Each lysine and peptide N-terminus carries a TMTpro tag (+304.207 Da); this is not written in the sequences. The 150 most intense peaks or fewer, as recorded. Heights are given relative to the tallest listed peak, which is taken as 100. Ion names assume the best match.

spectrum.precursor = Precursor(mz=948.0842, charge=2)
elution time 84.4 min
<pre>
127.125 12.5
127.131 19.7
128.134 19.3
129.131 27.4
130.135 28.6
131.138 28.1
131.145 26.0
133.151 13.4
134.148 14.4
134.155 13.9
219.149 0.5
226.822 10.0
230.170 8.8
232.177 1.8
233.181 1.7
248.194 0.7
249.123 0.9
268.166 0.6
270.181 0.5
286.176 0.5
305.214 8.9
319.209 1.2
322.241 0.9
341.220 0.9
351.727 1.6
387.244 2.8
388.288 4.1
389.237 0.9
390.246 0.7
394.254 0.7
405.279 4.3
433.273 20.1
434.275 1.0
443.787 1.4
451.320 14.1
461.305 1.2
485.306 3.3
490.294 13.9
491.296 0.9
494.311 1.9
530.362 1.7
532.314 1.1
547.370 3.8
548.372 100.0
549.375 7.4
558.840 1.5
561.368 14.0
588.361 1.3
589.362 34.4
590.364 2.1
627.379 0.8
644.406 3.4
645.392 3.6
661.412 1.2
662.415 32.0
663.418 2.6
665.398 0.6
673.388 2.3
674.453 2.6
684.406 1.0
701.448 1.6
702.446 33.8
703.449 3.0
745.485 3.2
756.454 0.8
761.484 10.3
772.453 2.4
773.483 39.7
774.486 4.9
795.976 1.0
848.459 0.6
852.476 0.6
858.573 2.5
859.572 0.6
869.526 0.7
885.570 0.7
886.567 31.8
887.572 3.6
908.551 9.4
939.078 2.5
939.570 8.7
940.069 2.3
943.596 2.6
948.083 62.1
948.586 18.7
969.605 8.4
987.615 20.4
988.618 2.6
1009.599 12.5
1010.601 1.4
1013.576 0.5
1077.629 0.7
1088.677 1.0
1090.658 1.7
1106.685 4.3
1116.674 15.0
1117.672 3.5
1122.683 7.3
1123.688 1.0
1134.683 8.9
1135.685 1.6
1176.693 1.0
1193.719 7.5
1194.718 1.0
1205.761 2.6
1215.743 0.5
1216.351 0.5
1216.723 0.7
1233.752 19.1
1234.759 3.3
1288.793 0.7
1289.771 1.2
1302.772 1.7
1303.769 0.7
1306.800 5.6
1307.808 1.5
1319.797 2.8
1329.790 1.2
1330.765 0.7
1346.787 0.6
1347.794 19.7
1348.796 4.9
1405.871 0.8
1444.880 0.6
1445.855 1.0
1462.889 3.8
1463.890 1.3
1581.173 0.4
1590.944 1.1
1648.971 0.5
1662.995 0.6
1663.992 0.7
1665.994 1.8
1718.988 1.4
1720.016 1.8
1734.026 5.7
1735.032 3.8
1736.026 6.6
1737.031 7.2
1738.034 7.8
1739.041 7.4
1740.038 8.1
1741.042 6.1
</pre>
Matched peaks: 451.320 [y1 +K], 548.372 [y2 +P], 662.415 [y3 +N], 761.484 [y4 +V], 908.551 [y5 +F], 1009.599 [y6 +T], 1122.683 [y7 +L], 1193.719 [y8 +A], 1306.800 [y9 +L], 1405.871 [y10 +V], 1462.889 [y11 +G], 433.273 [b1 +Q], 490.294 [b2 +G], 589.362 [b3 +V], 702.446 [b4 +L], 773.483 [b5 +A], 886.567 [b6 +L], 987.615 [b7 +T], 1134.683 [b8 +F], 1233.752 [b9 +V], 1347.794 [b10 +N], 530.362 [y2-H2O], 644.406 [y3-H2O], 645.392 [y3-NH3], 1176.693 [y8-NH3], 588.361 [y8-H2O++], 1288.793 [y9-H2O], 1289.771 [y9-NH3], 1444.880 [y11-H2O], 1445.855 [y11-NH3], 756.454 [b5-NH3], 969.605 [b7-H2O], 1116.674 [b8-H2O], 1215.743 [b9-H2O], 1216.723 [b9-NH3], 1329.790 [b10-H2O], 1330.765 [b10-NH3], 405.279 [a1], 561.368 [a3], 674.453 [a4], 745.485 [a5], 858.573 [a6], 1106.685 [a8], 1205.761 [a9], 1319.797 [a10], 939.078 [precursor-H2O++], 939.570 [precursor-NH3++], 948.083 [precursor++], 249.123 [int TF], 268.166 [int ALT-H2O], 270.181 [int GVL], 286.176 [int ALT], 341.220 [int GVLA], 305.214 [cleaved tag], 127.125 [reporter ion], 127.131 [reporter ion], 128.134 [reporter ion], 129.131 [reporter ion], 130.135 [reporter ion], 131.138 [reporter ion], 131.145 [reporter ion], 133.151 [reporter ion], 134.148 [reporter ion], 134.155 [reporter ion], 434.275 [b1 iso1], 491.296 [b2 iso1], 549.375 [y2 iso1], 590.364 [b3 iso1], 663.418 [y3 iso1], 703.449 [b4 iso1], 774.486 [b5 iso1], 859.572 [a6 iso1], 887.572 [b6 iso1], 940.069 [precursor-NH3++ iso1], 948.586 [precursor++ iso1], 988.618 [b7 iso1], 1010.601 [y6 iso1], 1117.672 [b8-H2O iso1], 1123.688 [y7 iso1], 1135.685 [b8 iso1], 1194.718 [y8 iso1], 1234.759 [b9 iso1], 1307.808 [y9 iso1], 1348.796 [b10 iso1], 1463.890 [y11 iso1]
Peptide: QGVLALTFVNPK
Assignment confidence: confident, 99%
Mods: only the fixed ones | Molecular formula: C76[13C]14H149N17[15N]4O22 | From protein: Aconitate hydratase A (leuC, Q6MJJ3) | Species: Bdellovibrio bacteriovorus | Precursor neutral mass: 1894.154 Da

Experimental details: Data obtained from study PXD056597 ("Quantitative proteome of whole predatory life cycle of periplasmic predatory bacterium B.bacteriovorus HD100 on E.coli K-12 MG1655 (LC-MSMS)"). The sample is from Bdellovibrio bacteriovorus HD100. Conditions of this sample: strain: HD100 and K-12 MG1655; material: cell pellet; genotype: wild type; medium: Ca/HEPES buffer. Cleaved with trypsin. Acquisition instrument: Orbitrap Fusion Lumos.